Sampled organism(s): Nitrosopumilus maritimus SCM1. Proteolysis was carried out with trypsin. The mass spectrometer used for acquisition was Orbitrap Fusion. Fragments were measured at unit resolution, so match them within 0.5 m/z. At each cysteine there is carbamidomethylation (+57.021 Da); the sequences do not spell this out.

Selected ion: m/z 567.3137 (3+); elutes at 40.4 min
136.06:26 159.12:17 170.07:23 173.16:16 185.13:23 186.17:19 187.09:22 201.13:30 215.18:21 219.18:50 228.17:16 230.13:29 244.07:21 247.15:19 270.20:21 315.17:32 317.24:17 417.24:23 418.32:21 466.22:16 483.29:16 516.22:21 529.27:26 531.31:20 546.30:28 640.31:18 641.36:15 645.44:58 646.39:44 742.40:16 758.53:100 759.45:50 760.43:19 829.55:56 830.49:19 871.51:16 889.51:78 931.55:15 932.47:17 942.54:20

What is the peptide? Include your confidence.
GGDISDVNLAIVQSIAK (prob. 99%)

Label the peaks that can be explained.
y2-NH3 at 201.13; b3 at 230.13; y4 at 418.32; y10++ or y5-NH3 at 529.27; y5 at 546.30; y6 at 645.44; y7 at 758.53; y7 iso1 at 759.45; y8 at 829.55; y8 iso1 at 830.49; b9 at 871.51; b10 at 942.54

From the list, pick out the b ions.
b3, b9 and b10.